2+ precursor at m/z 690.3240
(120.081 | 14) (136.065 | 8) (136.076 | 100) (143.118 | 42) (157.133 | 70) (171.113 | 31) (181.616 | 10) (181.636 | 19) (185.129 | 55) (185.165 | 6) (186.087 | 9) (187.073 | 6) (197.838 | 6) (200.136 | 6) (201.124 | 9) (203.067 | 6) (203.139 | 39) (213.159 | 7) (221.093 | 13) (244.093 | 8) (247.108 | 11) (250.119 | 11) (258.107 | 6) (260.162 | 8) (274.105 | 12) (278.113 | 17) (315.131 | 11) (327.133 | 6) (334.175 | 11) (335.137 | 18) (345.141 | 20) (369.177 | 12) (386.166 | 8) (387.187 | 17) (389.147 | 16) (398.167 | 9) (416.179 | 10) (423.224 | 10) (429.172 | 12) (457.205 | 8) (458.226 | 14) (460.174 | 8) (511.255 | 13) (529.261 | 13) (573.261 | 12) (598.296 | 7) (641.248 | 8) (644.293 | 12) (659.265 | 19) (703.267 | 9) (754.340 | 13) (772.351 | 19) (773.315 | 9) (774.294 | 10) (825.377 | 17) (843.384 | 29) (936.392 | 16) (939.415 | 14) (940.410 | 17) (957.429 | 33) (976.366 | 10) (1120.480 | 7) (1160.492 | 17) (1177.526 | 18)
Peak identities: y2 +LA (203.14), y3 +G (260.16), y4 +Y (423.22), b2 +AL (185.13), b4 +SD (387.19), b5 +A (458.23), b6 +A (529.26), b7 +D (644.29), b8 +Q (772.35), b9 +A (843.38), b10 +N (957.43), b11 +Y (1120.48), b12 +G (1177.53), b4-H2O (369.18), b6-H2O (511.26), b8-H2O (754.34), b9-H2O (825.38), b10-H2O (939.42), b10-NH3 (940.41), b12-NH3 (1160.49), a2 (157.13), internal GL-CO (143.12), internal GL (171.11), internal AN (186.09), internal DA (187.07), internal LS (201.12), internal SD (203.07), internal YG (221.09), internal DQ (244.09), internal NY-CO (250.12), internal DAA (258.11), internal SDA (274.11), internal NY (278.11), internal ADQ (315.13), internal YGL (334.18), internal NYG (335.14), internal SDAA (345.14), internal AADQ (386.17), internal DQAN (429.17), immonium Y (136.08)
Interpretation: ALSDAADQANYGLA
Probability correct: 0.99
Alternative assignments: n/a
Elemental formula: C58H90N16O23
Mass error: -2.2 ppm
Bond coverage: 10 of 13
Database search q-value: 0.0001

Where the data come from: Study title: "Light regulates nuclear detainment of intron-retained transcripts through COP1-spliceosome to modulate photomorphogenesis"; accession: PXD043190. Sample origin: Arabidopsis thaliana. Experimental condition: genotype: DCS1 overexpression (YFP tag); treatment: immunoprecipitation bait DCS1 (YFP tag). For digestion, trypsin was used. Instrument used: Orbitrap Fusion. Fragmentation used: HCD.